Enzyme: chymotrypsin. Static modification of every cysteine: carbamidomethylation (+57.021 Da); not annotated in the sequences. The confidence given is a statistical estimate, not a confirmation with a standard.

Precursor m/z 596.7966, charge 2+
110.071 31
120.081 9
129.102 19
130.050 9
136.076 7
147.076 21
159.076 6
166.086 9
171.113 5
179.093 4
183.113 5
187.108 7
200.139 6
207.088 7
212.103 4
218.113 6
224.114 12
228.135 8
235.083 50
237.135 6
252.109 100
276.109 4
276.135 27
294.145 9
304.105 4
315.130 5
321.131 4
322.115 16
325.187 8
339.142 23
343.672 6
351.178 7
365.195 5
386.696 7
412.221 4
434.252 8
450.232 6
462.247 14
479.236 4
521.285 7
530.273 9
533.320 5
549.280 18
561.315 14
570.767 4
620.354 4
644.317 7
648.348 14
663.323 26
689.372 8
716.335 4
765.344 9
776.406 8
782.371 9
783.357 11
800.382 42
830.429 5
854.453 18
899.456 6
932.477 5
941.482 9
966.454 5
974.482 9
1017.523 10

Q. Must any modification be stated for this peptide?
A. No, none to report.

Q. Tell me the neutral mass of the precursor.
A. The m/z less the proton mass (1.00728), all multiplied by 2, is 1191.579 Da.

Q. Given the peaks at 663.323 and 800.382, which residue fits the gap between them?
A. Difference 137.059, in line with histidine (H) (residue mass 137.059).

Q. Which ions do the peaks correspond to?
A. 166.09 y1 +F; 294.15 y2 +Q; 530.27 y4 +HV; 644.32 y5 +N; 854.45 y7 +PI; 941.48 y8 +S; 252.11 b2 +NH; 339.14 b3 +S; 549.28 b5 +PI; 663.32 b6 +N; 800.38 b7 +H; 899.46 b8 +V; 450.23 b8^2; 276.14 y2-H2O; 235.08 b2-NH3; 321.13 b3-H2O; 322.12 b3-NH3; 782.37 b7-H2O; 783.36 b7-NH3; 224.11 a2; 521.29 a5; 200.14 internal IN-CO; 228.14 internal IN; 237.14 internal HV; 325.19 internal PIN; 351.18 internal NHV; 365.20 internal INH; 412.22 internal SPIN; 462.25 internal PINH; 479.24 internal NHVQ; 561.32 internal PINHV; 689.37 internal PINHVQ; 110.07 imm(H); 120.08 imm(F)

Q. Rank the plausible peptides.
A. NHSPINHVQF (prob. 0.99)

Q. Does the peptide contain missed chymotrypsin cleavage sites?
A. Missed cleavages: none.

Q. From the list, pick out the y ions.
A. y1, y2, y4, y5, y7 and y8.

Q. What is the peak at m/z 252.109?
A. The ion b2 gives the peak at m/z 252.109; it corresponds to the first 2 residues (NH), charge 1+.

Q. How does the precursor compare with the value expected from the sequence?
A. The calculated value is m/z 596.7965, and the resulting error is +0.1 ppm.